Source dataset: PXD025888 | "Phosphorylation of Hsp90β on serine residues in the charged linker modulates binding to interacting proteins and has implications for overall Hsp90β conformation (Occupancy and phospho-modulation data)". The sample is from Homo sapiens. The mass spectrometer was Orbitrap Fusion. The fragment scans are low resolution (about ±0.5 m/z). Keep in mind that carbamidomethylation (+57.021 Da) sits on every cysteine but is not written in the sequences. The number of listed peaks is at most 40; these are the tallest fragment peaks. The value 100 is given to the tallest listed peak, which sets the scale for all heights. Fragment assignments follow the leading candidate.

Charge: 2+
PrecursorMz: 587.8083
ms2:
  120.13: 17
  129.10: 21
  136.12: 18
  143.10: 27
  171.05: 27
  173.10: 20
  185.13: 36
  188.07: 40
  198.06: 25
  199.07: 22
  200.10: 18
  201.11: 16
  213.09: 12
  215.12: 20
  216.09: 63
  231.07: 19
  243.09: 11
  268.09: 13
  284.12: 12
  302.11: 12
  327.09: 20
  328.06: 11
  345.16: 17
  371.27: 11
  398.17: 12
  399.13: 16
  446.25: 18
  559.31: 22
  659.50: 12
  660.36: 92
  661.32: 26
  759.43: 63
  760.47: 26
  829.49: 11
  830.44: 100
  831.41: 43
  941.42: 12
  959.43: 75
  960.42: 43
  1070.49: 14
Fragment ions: 185.13 is y1 +R(+10) | 446.25 is y3 +NF | 559.31 is y4 +L | 660.36 is y5 +T | 759.43 is y6 +V | 830.44 is y7 +A | 959.43 is y8 +E | 216.09 is b2 +NT | 345.16 is b3 +E | 941.42 is y8-H2O | 198.06 is b2-H2O | 327.09 is b3-H2O | 398.17 is b4-H2O | 399.13 is b4-NH3 | 188.07 is a2 | 120.13 is imm. F | 661.32 is y5 13C | 760.47 is y6 13C | 831.41 is y7 13C | 960.42 is y8 13C
Possible sequences:
1. NTEAVTLNFR(+10) (almost certain, 99%)
Mods: a heavy SILAC label on R10
Formula: C44[13C]6H81N11[15N]4O17
Bonds covered: 7 of 9
Taxon: Homo sapiens
Observed mass: 1173.602 Da
Order not fixed by the main ion series: N1-T2, N8-F9